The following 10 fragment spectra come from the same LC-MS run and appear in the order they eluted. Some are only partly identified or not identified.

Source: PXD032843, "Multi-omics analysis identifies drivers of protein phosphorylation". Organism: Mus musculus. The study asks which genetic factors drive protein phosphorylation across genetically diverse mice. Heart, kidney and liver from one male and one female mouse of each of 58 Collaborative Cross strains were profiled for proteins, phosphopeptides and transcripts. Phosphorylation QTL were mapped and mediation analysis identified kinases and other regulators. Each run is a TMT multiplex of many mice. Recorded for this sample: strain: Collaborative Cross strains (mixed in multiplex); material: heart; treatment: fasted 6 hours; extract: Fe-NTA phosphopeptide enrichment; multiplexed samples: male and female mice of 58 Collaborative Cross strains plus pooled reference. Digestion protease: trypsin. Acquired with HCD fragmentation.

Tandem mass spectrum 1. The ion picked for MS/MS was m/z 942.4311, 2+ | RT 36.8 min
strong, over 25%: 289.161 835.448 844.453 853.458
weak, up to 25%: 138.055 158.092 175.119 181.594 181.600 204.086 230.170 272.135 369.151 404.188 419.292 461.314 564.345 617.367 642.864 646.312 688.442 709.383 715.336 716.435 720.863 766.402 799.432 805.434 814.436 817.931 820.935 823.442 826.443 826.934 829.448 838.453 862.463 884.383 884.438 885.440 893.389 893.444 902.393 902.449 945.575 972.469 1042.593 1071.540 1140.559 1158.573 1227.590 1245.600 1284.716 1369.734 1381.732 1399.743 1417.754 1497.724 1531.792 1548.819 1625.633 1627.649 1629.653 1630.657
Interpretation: [TMTpro]-RS[Phospho]SVSGIS[Phospho]LEDNR [0.70] or [TMTpro]-RS[Phospho]SVS[Phospho]GISLEDNR [0.20]
The fragments leave the site open.
What each peak is (best match): 158.092 is y(1)-17, 175.119 is y(1), 272.135 is y(2)-17, 289.161 is y(2), 404.188 is y(3), 461.314 is b(1), 617.367 is b(3)-98, 646.312 is y(5), 716.435 is b(4)-98, 885.440 is y(8)-98, 893.444 is precursor-98(2+), 972.469 is y(9)-98, 1071.540 is b(7), 1158.573 is y(11)-98, 1497.724 is b(11)-98

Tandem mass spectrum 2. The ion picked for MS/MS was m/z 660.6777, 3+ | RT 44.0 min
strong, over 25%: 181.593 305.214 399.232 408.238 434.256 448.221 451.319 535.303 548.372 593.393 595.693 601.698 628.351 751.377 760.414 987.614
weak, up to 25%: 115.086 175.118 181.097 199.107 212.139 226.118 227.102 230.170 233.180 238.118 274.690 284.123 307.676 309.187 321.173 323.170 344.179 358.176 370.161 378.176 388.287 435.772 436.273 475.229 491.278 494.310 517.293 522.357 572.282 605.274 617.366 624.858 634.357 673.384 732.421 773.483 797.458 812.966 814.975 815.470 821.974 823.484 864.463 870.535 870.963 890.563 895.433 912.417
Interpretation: [TMTpro]-SRS[Phospho]PT[Phospho]PPSIAAK[TMTpro] [0.85] or [TMTpro]-S[Phospho]RSPT[Phospho]PPSIAAK[TMTpro] [0.15]
The fragments leave the site open.
Chemical formula: C68[13C]14H142N18[15N]4O29P2
Matched intensity: 26%
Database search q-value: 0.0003
Order not shown by the fragments: S1-S3, P4-T5, P7-I9
What each peak is (best match): 305.214 is tag ion, 309.187 is b(3)-98(2+), 358.176 is b(3)(2+), 448.221 is b(5)-98(2+), 451.319 is y(1), 494.310 is y(7)(2+), 522.357 is y(2), 593.393 is y(3), 617.366 is b(3)-98, 890.563 is y(6), 895.433 is b(5)-98, 987.614 is y(7)

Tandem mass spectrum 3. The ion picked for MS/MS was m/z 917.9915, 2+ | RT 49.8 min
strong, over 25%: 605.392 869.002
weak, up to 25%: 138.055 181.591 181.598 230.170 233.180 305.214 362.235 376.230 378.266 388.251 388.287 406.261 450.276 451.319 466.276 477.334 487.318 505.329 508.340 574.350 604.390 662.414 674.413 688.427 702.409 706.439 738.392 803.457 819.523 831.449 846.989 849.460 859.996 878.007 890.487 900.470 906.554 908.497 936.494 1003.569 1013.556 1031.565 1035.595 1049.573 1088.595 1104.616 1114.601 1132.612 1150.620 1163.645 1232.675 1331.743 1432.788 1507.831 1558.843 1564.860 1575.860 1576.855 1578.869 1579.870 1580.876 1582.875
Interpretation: [TMTpro]-TVS[Phospho]QESLTPGK[TMTpro] [0.99]
Chemical formula: C64[13C]14H134N15[15N]4O28P
Matched intensity: 64%
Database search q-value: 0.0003
Order not shown by the fragments: none
What each peak is: 305.214 is tag ion, 378.266 is a(1), 406.261 is b(1), 451.319 is y(1), 477.334 is a(2), 487.318 is b(2)-18, 505.329 is b(2), 508.340 is y(2), 574.350 is b(3)-98, 605.392 is y(3), 688.427 is y(4)-18, 702.409 is b(4)-98, 706.439 is y(4), 819.523 is y(5), 831.449 is b(5)-98, 869.002 is precursor-98(2+), 906.554 is y(6), 1031.565 is b(7)-98, 1035.595 is y(7), 1132.612 is b(8)-98, 1163.645 is y(8), 1232.675 is y(9)-98, 1331.743 is y(10)-98

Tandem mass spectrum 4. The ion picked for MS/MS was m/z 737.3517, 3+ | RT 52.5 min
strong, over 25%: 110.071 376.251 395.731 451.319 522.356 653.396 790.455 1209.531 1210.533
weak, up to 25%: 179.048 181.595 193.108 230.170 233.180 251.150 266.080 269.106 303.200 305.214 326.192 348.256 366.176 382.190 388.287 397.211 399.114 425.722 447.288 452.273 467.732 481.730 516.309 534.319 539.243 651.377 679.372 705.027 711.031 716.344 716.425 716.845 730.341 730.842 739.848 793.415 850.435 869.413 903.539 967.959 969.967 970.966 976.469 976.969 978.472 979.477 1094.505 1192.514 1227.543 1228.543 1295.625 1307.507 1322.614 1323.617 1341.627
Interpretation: [TMTpro]-AAS[Phospho]YNGEDDLHMAK[TMTpro] [0.99]
Chemical formula: C79[13C]14H147N20[15N]4O33PS
Matched intensity: 71%
Order not shown by the fragments: S3-D9
What each peak is: 110.071 is H immonium, 251.150 is int. LH, 269.106 is int. HM, 305.214 is tag ion, 348.256 is a(1), 366.176 is int. DLH, 376.251 is b(1), 382.190 is int. LHM, 395.731 is y(4)(2+), 447.288 is b(2), 451.319 is y(1), 452.273 is y(5)(2+), 516.309 is b(3)-98, 522.356 is y(2), 653.396 is y(3), 679.372 is b(4)-98, 730.341 is b(11)-98(2+), 730.842 is b(11)-98(2+) iso1, 790.455 is y(4), 793.415 is b(5)-98, 850.435 is b(6)-98, 903.539 is y(5), 979.477 is b(7)-98, 1094.505 is b(8)-98, 1209.531 is b(9)-98, 1210.533 is b(9)-98 iso1, 1307.507 is b(9), 1322.614 is b(10)-98

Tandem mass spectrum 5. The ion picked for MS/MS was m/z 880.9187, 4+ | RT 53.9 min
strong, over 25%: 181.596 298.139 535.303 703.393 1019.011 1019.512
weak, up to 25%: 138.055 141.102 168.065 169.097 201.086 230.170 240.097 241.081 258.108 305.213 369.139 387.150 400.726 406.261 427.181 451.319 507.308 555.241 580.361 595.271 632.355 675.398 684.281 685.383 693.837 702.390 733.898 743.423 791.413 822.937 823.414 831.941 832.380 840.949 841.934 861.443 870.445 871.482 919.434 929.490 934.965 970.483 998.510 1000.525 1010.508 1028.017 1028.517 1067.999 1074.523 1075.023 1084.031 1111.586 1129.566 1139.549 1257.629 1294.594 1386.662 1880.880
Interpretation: [TMTpro]-TEPAPAEEQEPAEGTDQARLS[Phospho]ADYEK[TMTpro] [0.99]
Chemical formula: C134[13C]14H233N34[15N]4O58P
Matched intensity: 74%
Order not shown by the fragments: P5-A6, P11-E13, G14-S21, A22-D23
What each peak is: 141.102 is int. PA-28, 169.097 is int. PA, 201.086 is int. AE, 240.097 is int. EQ-18, 258.108 is int. EQ, 298.139 is int. EPA, 305.213 is tag ion, 369.139 is int. EEQ-18, 387.150 is int. EEQ, 406.261 is b(1), 427.181 is int. PAEE, 451.319 is y(1), 507.308 is a(2), 535.303 is b(2), 555.241 is int. PAEEQ, 580.361 is y(2), 595.271 is int. PAPAEE, 632.355 is b(3), 675.398 is a(4), 684.281 is int. PAEEQE, 685.383 is b(4)-18, 703.393 is b(4), 733.898 is y(10)-98(2+), 743.423 is y(3), 791.413 is y(11)-98(2+), 841.934 is y(12)-98(2+), 870.445 is y(13)-98(2+), 871.482 is b(6), 919.434 is y(13)(2+), 929.490 is y(5), 934.965 is y(14)-98(2+), 970.483 is y(15)-98(2+), 998.510 is y(6)-98, 1000.525 is b(7), 1019.011 is y(16)-98(2+), 1019.512 is y(16)-98(2+) iso1, 1067.999 is y(16)(2+), 1111.586 is y(7)-98, 1129.566 is b(8), 1257.629 is b(9), 1386.662 is b(10)

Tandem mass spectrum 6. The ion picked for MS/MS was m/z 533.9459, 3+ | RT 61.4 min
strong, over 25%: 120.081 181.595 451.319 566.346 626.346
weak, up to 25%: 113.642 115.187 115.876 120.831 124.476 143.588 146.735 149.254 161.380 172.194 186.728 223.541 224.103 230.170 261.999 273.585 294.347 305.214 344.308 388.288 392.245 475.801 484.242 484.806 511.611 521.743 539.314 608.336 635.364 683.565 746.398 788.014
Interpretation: [TMTpro]-SFSLQS[Phospho]DK[TMTpro] [0.99]
Chemical formula: C55[13C]14H113N12[15N]4O24P
Matched intensity: 44%
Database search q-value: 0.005
Order not shown by the fragments: L4-S6
What each peak is: 120.081 is F immonium, 305.214 is tag ion, 392.245 is b(1), 451.319 is y(1), 539.314 is b(2), 566.346 is y(2), 608.336 is b(3)-18, 626.346 is b(3), 635.364 is y(3)-98

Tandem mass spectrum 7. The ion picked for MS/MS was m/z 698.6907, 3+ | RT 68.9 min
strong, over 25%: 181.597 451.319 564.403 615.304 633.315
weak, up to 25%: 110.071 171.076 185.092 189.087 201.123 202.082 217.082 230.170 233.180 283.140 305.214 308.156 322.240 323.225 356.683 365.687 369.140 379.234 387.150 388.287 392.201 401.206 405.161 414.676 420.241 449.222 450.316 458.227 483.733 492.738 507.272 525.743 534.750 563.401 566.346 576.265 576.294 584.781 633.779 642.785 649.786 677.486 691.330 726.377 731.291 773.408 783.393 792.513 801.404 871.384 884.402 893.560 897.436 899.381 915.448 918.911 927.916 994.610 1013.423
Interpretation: [TMTpro]-DSS[Phospho]GPANSTTDLLK[TMTpro] [0.95]
Chemical formula: C73[13C]14H147N18[15N]4O34P
Matched intensity: 55%
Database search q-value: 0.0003
Order not shown by the fragments: S3-G4, P5-A6
What each peak is: 171.076 is int. ST-18, 189.087 is int. ST, 202.082 is int. NS, 217.082 is int. TD, 283.140 is int. PAN, 305.214 is tag ion, 405.161 is int. STTD, 420.241 is b(1), 451.319 is y(1), 507.272 is b(2), 564.403 is y(2), 576.294 is b(3)-98, 633.315 is b(4)-98, 677.486 is y(3), 731.291 is b(4), 792.513 is y(4), 801.404 is b(6)-98, 871.384 is a(6), 893.560 is y(5), 899.381 is b(6), 915.448 is b(7)-98, 994.610 is y(6), 1013.423 is b(7)

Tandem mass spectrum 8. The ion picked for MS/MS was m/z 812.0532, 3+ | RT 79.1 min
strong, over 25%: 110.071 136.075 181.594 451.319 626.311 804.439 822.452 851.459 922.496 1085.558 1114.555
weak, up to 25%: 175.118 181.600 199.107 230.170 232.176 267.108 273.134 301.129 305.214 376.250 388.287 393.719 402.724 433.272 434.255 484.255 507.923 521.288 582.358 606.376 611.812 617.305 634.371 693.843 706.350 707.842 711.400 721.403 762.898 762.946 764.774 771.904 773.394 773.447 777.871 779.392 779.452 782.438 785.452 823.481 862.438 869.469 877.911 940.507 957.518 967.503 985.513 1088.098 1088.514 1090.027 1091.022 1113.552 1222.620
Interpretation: [TMTpro]-ESLSTYEHYAS[Phospho]AEMK[TMTpro] [0.99]
Chemical formula: C91[13C]14H163N20[15N]4O37PS
Matched intensity: 69%
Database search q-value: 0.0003
Order not shown by the fragments: A10-S11
What each peak is: 110.071 is H immonium, 136.075 is Y immonium, 267.108 is int. EH, 273.134 is int. HY-28, 301.129 is int. HY, 305.214 is tag ion, 434.255 is b(1), 451.319 is y(1), 521.288 is b(2), 582.358 is y(2), 606.376 is a(3), 611.812 is y(8)-98(2+), 617.305 is b(8)-18(2+), 626.311 is b(8)(2+), 634.371 is b(3), 707.842 is b(9)(2+), 711.400 is y(3), 721.403 is b(4), 777.871 is b(11)-98(2+), 779.392 is precursor-98(3+), 782.438 is y(4), 804.439 is b(5)-18, 822.452 is b(5), 851.459 is y(5)-98, 877.911 is b(13)-98(2+), 922.496 is y(6)-98, 957.518 is a(6), 967.503 is b(6)-18, 985.513 is b(6), 1085.558 is y(7)-98, 1114.555 is b(7), 1222.620 is y(8)-98

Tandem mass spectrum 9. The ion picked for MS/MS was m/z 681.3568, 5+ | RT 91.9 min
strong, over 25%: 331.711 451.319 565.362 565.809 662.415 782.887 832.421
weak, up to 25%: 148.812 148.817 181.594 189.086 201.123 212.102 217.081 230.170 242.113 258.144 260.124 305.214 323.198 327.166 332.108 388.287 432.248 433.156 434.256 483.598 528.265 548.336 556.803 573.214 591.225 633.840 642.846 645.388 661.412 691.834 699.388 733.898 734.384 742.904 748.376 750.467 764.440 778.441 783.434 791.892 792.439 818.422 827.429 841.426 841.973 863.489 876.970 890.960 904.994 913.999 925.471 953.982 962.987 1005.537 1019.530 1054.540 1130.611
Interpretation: [TMTpro]-EVSSRPST[Phospho]PGLSVVSGISATSEDIPNK[TMTpro] [0.60] or [TMTpro]-EVSSRPS[Phospho]TPGLSVVSGISATSEDIPNK[TMTpro] [0.40]
The fragments leave the site open.
What each peak is (best match): 189.086 is int. TS, 201.123 is int. LS, 212.102 is int. PN, 217.081 is int. SE, 242.113 is int. SAT-18, 258.144 is int. GLS, 260.124 is int. SAT, 305.214 is tag ion, 323.198 is y(3)-17(2+), 331.711 is y(3)(2+), 332.108 is int. SED, 432.248 is b(5)(2+), 433.156 is int. TSED, 434.256 is b(1), 451.319 is y(1), 548.336 is y(2)-17, 565.362 is y(2), 565.809 is b(8)-98(2+), 642.846 is b(10)-98(2+), 645.388 is y(3)-17, 662.415 is y(3), 691.834 is b(10)(2+), 699.388 is b(11)-98(2+), 742.904 is b(12)-98(2+), 748.376 is b(11)(2+), 782.887 is b(12)-18(2+), 791.892 is b(12)(2+), 792.439 is b(13)-98(2+), 832.421 is b(13)-18(2+), 841.426 is b(13)(2+), 841.973 is b(14)-98(2+), 863.489 is b(5), 890.960 is b(14)(2+), 913.999 is b(16)-98(2+), 925.471 is b(15)-18(2+), 953.982 is b(16)-18(2+), 962.987 is b(16)(2+), 1019.530 is b(17)(2+), 1054.540 is b(18)-17(2+), 1130.611 is b(8)-98

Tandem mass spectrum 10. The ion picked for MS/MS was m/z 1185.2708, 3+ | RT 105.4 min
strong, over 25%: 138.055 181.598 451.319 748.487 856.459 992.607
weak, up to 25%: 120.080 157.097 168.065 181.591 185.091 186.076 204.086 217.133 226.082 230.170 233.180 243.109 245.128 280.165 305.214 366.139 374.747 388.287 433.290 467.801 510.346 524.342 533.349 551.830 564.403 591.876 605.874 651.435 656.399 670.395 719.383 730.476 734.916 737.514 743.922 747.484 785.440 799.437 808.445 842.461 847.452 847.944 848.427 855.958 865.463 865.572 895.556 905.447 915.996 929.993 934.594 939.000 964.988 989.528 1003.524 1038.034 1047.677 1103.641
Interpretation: [TMTpro]-K[TMTpro]QS[Phospho]LYEEENFFSENQPFPSLK[TMTpro] [0.99]
Chemical formula: C141[13C]21H245N30[15N]6O50P
Matched intensity: 67%
Order not shown by the fragments: S3-E6, F11-Q15
What each peak is: 120.080 is F immonium, 157.097 is int. PS-28, 185.091 is int. PS, 217.133 is int. PF-28, 243.109 is int. NQ, 245.128 is int. PF, 305.214 is tag ion, 374.747 is y(4)(2+), 433.290 is b(2)(2+), 451.319 is y(1), 467.801 is b(3)-98(2+), 524.342 is b(4)-98(2+), 551.830 is y(7)-18(2+), 564.403 is y(2), 605.874 is b(5)-98(2+), 651.435 is y(3), 670.395 is b(6)-98(2+), 719.383 is b(6)(2+), 730.476 is y(4)-18, 734.916 is b(7)-98(2+), 737.514 is b(1), 748.487 is y(4), 799.437 is y(11)(2+), 848.427 is b(8)(2+), 856.459 is b(9)-98(2+), 865.572 is b(2), 895.556 is y(5), 905.447 is b(9)(2+), 929.993 is y(13)(2+), 934.594 is b(3)-98, 992.607 is y(6), 1003.524 is b(11)-98(2+), 1047.677 is b(4)-98, 1103.641 is y(7)-17